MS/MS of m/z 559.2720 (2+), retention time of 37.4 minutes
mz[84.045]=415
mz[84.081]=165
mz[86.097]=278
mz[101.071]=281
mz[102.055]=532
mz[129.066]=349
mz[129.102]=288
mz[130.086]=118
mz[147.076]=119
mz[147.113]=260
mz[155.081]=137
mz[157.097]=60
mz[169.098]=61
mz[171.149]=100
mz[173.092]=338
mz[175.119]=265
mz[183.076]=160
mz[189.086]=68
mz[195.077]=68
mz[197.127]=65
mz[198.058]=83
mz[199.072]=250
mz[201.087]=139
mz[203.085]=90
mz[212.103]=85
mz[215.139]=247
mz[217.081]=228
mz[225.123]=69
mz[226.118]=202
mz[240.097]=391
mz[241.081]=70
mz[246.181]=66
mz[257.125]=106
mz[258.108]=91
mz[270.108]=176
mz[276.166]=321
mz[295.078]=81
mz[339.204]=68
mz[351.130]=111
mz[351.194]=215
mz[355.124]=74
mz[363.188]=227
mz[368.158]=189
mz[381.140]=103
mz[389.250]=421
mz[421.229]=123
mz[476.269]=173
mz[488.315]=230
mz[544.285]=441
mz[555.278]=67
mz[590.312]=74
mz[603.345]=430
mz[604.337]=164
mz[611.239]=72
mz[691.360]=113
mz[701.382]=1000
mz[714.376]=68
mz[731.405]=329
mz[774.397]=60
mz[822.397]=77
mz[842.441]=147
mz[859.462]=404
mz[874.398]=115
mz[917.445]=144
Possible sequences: {"EASEPQISEK": "99%"}
Precursor error: -0.4 ppm
Order taken from the database: E1-A2, S3-E4, P5-Q6, S8-E9
Peak annotations: 147.11: y1, 363.19: y3, 476.27: y4, 701.38: y6, 351.19: y6^2, 201.09: b2, 129.10: y1-18, 130.09: y1-17, 183.08: b2-18, 270.11: b3-18, 102.06: a1, 173.09: a2, 339.20: int. PQI, 555.28: int. PQISE, 84.05: imm E-18, 84.08: imm K-17, 86.10: imm L/I, 101.07: imm Q

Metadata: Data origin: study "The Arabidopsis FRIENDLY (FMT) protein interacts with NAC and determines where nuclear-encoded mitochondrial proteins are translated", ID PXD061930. The sample is from Arabidopsis thaliana. Sample details: material: seedlings; time: 8 days growth, 6 h biotin labelling; medium: liquid medium; extract: streptavidin-purified biotinylated proteins, on-bead trypsin digest. enzyme=trypsin. Instrument | Q Exactive Plus.